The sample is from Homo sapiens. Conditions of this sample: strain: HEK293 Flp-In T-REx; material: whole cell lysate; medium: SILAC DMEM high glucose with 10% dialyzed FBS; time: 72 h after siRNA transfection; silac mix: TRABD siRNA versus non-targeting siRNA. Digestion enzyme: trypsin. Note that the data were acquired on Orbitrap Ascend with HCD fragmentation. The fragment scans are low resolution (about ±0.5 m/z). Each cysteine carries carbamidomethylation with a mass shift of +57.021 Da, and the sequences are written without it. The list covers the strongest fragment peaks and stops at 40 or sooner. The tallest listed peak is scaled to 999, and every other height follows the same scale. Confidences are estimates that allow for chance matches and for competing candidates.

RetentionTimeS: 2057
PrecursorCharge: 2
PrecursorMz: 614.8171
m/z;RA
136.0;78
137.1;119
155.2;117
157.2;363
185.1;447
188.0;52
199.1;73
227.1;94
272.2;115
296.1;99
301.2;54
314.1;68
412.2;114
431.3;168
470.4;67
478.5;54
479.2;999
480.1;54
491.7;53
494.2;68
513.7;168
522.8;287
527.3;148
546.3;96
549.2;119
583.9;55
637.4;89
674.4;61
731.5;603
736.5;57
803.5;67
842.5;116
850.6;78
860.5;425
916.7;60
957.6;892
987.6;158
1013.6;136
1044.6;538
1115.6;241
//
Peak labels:
imm(Y): 136.0
y1-H2O: 137.1
y1: 155.2
a2: 157.2
b2: 185.1
b3: 272.2
y3: 431.3
y8²⁺: 479.2
y9²⁺: 522.8
a6: 527.3
y4: 546.3
y5: 674.4
y6: 731.5
y7-H2O: 842.5
y7: 860.5
y8: 957.6
y9: 1044.6
y10: 1115.6
Peptide: IASPEGQDYLK[Label:13C(6)15N(2)] - 99%
Mods: a heavy SILAC label on K11 | Chemical formula: C48[13C]6H85N11[15N]2O19 | Error: -2.5 ppm | Share of listed intensity explained: 76% | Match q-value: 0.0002 | From protein: RNA-splicing ligase RtcB homolog (RTCB, Q9Y3I0) | Taxon: Homo sapiens | Precursor neutral mass: 1227.620 Da